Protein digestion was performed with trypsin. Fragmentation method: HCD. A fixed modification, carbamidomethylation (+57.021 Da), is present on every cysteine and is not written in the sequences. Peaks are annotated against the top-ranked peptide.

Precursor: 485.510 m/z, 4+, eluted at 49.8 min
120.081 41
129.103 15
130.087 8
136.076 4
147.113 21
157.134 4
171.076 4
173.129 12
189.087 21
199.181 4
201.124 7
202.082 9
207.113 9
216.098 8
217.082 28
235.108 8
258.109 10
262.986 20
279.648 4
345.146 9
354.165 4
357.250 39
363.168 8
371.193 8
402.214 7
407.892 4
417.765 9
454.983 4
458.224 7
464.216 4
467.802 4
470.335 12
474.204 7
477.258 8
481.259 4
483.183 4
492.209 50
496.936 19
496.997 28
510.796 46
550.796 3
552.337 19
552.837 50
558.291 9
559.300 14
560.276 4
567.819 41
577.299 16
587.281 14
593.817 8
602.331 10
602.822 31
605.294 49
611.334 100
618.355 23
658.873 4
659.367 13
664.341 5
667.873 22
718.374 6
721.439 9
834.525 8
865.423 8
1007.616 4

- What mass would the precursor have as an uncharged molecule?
  The calculation (m/z − 1.00728) × 4 returns 1938.011 Da.

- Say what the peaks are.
  147.113 -> y1 +K | 357.250 -> y3 +PL | 470.335 -> y4 +L | 721.439 -> y6 +NH | 834.525 -> y7 +L | 417.765 -> y7++ | 510.796 -> y9++ +GE | 567.819 -> y10++ +N | 611.334 -> y11++ +S | 407.892 -> y11+++ | 667.873 -> y12++ +L | 235.108 -> b2 +FS | 363.168 -> b3 +Q | 492.209 -> b4 +E | 605.294 -> b5 +L | 718.374 -> b6 +L | 129.103 -> y1-H2O | 130.087 -> y1-NH3 | 559.300 -> y10-NH3++ | 602.331 -> y11-H2O++ | 602.822 -> y11-NH3++ | 658.873 -> y12-H2O++ | 659.367 -> y12-NH3++ | 474.204 -> b4-H2O | 587.281 -> b5-H2O | 207.113 -> a2 | 464.216 -> a4 | 577.299 -> a5 | 481.259 -> parent-NH3++++ | 173.129 -> int(LS-CO) | 201.124 -> int(LS) | 202.082 -> int(SN) | 216.098 -> int(SQ) | 258.109 -> int(QE) | 371.193 -> int(QEL) | 458.224 -> int(SQEL) | 120.081 -> Imm-F

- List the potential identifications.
    FSQELLSNGELNHLPLK (confidence 90%)

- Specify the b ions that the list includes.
  b2, b3, b4, b5 and b6.

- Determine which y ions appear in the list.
  y1, y3, y4, y6, y7, y9, y10, y11 and y12.